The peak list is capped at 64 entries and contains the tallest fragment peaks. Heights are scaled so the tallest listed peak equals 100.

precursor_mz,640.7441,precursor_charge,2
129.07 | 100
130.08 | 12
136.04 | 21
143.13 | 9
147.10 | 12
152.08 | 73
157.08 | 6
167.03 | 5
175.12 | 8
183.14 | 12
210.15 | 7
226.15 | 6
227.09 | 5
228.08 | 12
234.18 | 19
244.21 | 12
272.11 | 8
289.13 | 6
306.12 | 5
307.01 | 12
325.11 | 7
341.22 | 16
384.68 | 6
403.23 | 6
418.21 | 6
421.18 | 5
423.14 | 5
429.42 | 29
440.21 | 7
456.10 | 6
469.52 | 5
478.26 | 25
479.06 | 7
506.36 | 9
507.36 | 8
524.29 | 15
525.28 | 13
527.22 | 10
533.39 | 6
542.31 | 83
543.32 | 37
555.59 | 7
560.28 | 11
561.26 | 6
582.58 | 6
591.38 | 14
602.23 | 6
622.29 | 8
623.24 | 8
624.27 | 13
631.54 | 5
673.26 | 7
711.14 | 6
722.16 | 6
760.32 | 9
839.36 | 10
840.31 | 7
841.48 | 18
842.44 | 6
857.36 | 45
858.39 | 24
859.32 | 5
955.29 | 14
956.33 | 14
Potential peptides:
- KVPSAS(+79.97)DS(+79.97)DSK (possible)
- KVPS(+79.97)ASDS(+79.97)DSK (possible)
- KVPS(+79.97)AS(+79.97)DSDSK (unlikely)
The fragments leave the site open.
Source protein: Hepatoma-derived growth factor-related protein 2 (Hdgfl2, Q3UMU9)
Protein's organism: Mus musculus
What each peak is, assuming the first: y1 147.10 | y2 234.18 | y9++ 527.22 | b2 228.08 | b3 325.11 | b9++ 524.29 | y1-H2O 129.07 | y4-H3PO4 418.21 | y5-H3PO4 533.39 | y9-H3PO4 955.29 | b2-H2O 210.15 | a6 622.29

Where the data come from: The origin of the sample is Mus musculus. Analysis was carried out on Orbitrap Fusion Lumos. Fragment m/z values are accurate only to about 0.5.